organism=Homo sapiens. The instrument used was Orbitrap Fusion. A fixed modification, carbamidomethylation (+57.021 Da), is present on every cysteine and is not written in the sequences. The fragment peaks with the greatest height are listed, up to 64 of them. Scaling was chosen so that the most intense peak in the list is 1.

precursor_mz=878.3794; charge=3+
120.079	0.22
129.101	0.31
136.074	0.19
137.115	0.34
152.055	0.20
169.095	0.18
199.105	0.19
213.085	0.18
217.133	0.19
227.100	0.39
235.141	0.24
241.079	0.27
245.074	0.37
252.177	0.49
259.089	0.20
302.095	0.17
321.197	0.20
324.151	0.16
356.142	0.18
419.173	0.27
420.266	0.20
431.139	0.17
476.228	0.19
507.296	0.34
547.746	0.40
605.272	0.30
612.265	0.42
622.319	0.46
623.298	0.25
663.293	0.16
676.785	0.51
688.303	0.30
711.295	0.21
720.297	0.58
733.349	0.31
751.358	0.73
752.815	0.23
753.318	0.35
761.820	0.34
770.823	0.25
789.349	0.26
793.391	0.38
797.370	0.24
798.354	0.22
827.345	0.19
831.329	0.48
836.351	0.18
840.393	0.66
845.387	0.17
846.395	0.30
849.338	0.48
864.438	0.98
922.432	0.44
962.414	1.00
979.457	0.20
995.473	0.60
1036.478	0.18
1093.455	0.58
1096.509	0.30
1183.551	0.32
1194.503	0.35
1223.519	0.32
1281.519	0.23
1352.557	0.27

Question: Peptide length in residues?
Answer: Number of residues: 23.

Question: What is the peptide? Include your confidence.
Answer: SK[+8.0142]DHFGLEGDEESTMLEDSVS[+79.9663]PK[+8.0142]
How sure: 99%

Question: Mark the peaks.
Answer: y8 = 962.414 | y8-98 = 864.438 | y7-98 = 751.358 | y9-98 = 995.473 | y9 = 1093.455 | y6 = 720.297 | b12^2+ = 676.785 | y2 = 252.177 | y7 = 849.338 | y7-18 = 831.329 | y6-98 = 622.319 | b8 = 922.432 | b11^2+ = 612.265 | b10^2+ = 547.746 | b7 = 793.391 | int DE = 245.074 | y10 = 1194.503 | y1-18 = 137.115 | y5-98 = 507.296 | b14-18^2+ = 761.820 | b11 = 1223.519 | y11-98 = 1183.551 | y5 = 605.272 | y10-98 = 1096.509 | b12 = 1352.557 | int EE-18 = 241.079 | y3 = 419.173 | b5 = 623.298 | b14^2+ = 770.823 | y11 = 1281.519 | immonium F = 120.079 | b13-18^2+ = 711.295 | y3-98 = 321.197 | y4-98 = 420.266 | int EE = 259.089 | b9 = 979.457 | b4 = 476.228 | b15-18^2+ = 827.345 | b15^2+ = 836.351 | int EGDE = 431.139 | int EGD = 302.095 | b6-17 = 663.293

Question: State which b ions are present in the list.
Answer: b4, b5, b7, b8, b9, b10, b11, b12, b14 and b15.

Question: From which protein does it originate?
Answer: Talin-1 (TLN1, Q9Y490), residues 405 to 427.

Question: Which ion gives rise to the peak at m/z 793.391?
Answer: The signal at m/z 793.391 corresponds to b7, namely the first 7 residues (SKDHFGL), charge 1+.

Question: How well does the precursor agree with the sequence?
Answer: Error -2.2 ppm vs. calculated m/z 878.3814.